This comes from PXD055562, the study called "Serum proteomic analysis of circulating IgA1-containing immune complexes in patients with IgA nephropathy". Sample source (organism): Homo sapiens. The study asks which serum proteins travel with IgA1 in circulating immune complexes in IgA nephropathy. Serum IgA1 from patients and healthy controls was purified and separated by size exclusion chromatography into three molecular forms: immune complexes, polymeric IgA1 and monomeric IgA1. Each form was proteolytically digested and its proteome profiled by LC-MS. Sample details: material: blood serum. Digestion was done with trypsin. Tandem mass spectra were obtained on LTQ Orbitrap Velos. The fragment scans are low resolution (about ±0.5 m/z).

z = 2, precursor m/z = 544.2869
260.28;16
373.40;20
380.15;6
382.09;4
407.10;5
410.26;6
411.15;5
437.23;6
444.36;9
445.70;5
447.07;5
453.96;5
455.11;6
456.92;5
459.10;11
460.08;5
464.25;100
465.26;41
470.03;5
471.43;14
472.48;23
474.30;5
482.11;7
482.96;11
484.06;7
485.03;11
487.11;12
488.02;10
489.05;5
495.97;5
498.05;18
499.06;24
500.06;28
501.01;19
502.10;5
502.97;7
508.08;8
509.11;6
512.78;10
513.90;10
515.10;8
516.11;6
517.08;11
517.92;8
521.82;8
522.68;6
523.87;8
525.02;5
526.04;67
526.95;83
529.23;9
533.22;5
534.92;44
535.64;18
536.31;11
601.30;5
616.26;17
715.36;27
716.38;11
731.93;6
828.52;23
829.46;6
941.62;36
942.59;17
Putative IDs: {"DKDQEVLLQ": "secure"}
Modified residues: none
Calculated monoisotopic mass: 1086.5557 Da
Precursor mass error: +3.3 ppm
Bonds covered: 4 of 8
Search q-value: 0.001
Protein match: Apolipoprotein B-100 (APOB, P04114)
Position in protein: 538-546
Cleavage: one end was not made by the enzyme
Order taken from the database: D1-E5
Peak annotations: {"534.92": "p-H2O^2", "941.62": "b8", "715.36": "b6", "472.48": "y4", "828.52": "b7", "373.40": "y3", "942.59": "b8 isotope", "616.26": "b5", "260.28": "y2", "487.11": "y8^2 or b4", "716.38": "b6 isotope", "829.46": "b7 isotope"}